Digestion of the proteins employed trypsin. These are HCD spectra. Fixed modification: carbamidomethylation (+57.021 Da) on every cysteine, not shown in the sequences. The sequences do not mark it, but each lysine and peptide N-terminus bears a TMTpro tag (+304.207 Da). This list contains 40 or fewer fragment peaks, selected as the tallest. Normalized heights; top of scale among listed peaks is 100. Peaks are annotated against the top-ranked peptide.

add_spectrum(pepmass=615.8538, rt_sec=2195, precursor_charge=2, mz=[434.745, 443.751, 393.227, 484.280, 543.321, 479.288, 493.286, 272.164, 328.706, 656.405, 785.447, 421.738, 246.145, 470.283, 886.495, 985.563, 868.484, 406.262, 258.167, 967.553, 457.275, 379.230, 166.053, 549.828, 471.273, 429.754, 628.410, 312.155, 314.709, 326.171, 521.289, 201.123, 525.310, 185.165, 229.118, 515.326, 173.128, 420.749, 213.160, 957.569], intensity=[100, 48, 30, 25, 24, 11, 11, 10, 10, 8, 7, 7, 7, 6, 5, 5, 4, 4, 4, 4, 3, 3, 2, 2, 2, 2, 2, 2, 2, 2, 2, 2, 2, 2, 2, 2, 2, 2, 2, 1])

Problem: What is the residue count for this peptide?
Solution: Residue count: 8.

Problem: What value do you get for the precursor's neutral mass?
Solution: Taking the proton mass 1.00728 off the m/z and then multiplying by 2 gives 1229.693 Da.

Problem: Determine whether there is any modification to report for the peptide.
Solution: No, nothing to report.

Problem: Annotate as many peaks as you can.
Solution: 434.745 (b5-H2O++), 443.751 (b5++), 393.227 (b4++), 484.280 (b6-H2O++), 543.321 (b2), 493.286 (b6++), 656.405 (b3), 785.447 (b4), 246.145 (y2), 886.495 (b5), 985.563 (b6), 868.484 (b5-H2O), 406.262 (b1), 967.553 (b6-H2O), 549.828 (b7++), 628.410 (a3), 201.123 (int(TV)), 525.310 (b2-H2O), 185.165 (int(VI-CO)), 229.118 (y2-NH3), 515.326 (a2), 173.128 (int(TV-CO)), 213.160 (int(VI)), 957.569 (a6)

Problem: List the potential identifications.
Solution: THIETVIN (secure, 99%)

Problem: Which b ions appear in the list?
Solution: b1, b2, b3, b4, b5, b6 and b7.

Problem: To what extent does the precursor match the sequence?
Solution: The error is -0.8 ppm relative to the theoretical m/z of 615.8543.

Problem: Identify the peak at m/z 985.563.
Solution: m/z 985.563 is due to b6, that is, the first 6 residues (THIETV), charge 1+.

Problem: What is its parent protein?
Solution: AP-2 complex subunit alpha-2 (Ap2a2, P17427), residues 367 to 374.